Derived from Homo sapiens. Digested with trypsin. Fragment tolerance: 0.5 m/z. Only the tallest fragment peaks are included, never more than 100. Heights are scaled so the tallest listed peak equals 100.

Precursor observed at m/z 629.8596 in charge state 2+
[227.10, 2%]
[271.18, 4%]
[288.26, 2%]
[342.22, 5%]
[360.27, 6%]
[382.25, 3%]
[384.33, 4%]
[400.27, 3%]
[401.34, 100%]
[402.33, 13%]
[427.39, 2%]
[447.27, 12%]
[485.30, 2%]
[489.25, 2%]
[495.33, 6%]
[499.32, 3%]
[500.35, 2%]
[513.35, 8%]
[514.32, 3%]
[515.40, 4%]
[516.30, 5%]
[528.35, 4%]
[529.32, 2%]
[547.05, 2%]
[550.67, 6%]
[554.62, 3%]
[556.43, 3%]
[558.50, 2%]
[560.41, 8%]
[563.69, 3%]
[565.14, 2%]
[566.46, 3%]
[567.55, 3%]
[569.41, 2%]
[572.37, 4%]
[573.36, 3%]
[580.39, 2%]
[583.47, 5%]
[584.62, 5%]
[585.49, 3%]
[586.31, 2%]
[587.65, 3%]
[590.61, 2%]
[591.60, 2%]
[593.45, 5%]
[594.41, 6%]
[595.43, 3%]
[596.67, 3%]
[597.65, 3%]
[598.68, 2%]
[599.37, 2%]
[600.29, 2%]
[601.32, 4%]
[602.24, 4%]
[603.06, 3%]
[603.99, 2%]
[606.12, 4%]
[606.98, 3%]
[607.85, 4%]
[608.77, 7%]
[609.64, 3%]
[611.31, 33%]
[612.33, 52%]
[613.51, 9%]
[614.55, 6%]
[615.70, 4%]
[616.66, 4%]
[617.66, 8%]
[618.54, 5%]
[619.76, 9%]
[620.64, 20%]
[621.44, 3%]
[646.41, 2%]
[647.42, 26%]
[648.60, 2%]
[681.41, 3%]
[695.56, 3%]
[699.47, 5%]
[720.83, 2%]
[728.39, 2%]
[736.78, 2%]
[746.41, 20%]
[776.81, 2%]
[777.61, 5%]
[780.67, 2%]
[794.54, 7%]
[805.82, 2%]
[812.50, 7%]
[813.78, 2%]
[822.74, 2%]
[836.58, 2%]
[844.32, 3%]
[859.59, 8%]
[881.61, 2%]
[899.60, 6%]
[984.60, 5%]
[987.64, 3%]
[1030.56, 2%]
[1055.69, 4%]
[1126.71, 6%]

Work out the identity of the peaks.
mz,ion
342.22,y3-H2O+
360.27,y3+
382.25,b5-H2O+
400.27,b5+
447.27,y4+
495.33,b6-H2O+
513.35,b6+
514.32,b6+ isotope
560.41,y5+
594.41,b7-H2O+
595.43,b7-H2O+ isotope
612.33,b7+
613.51,b7+ isotope
620.64,p-H2O++
647.42,y6+
648.60,y6+ isotope
681.41,b8-H2O+
699.47,b8+
746.41,y7+
794.54,b9-H2O+
812.50,b9+
859.59,y8+
881.61,b10-H2O+
899.60,b10+
987.64,y10+

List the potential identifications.
SALGALVSLSNAR
Probability: 99%

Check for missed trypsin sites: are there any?
Zero missed sites.